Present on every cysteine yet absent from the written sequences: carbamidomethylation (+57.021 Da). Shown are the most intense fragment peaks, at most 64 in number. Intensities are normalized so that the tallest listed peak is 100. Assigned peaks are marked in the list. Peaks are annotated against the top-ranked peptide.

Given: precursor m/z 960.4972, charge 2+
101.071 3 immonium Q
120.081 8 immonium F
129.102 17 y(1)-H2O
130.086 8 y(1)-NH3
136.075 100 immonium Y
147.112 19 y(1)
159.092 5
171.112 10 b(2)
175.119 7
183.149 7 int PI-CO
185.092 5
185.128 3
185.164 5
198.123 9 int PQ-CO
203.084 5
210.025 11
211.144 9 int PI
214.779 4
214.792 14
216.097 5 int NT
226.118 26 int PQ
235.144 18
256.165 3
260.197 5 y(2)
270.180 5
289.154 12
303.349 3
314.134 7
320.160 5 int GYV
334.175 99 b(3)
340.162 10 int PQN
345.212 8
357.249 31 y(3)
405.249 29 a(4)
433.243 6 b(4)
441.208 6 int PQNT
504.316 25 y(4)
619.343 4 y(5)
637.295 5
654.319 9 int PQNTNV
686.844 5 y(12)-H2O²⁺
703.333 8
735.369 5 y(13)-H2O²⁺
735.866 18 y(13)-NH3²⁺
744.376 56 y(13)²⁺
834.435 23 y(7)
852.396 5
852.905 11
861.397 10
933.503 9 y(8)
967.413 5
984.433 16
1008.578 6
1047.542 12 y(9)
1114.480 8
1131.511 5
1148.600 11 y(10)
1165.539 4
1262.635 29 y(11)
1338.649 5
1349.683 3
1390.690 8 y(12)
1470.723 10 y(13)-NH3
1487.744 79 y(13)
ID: IGYVPQNTNVNTDFPIK
Confidence in the match: near certain, 99%
Molecular formula: C87H134N22O27
Calculated mass: 1918.9789 Da
Error: +0.5 ppm
Explained intensity: 78%
Cleavages seen: 14 of 16
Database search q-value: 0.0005
Observed mass: 1918.980 Da
Order not shown by the fragments: I1-G2, N11-T12

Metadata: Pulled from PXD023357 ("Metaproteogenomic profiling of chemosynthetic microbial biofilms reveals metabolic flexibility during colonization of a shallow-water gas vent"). Recorded for this sample: organism: microbial mat metagenome (Epsilon- and Gammaproteobacteria); material: filamentous microbial biofilm; setting: shallow-water marine gas vent, about 3 m depth; extract: total protein, Laemmli buffer and urea, in-gel trypsin digest; method: label-free nanoLC-MS/MS, C18, Q Exactive HF, data-dependent acquisition. Proteins were cut into peptides with trypsin.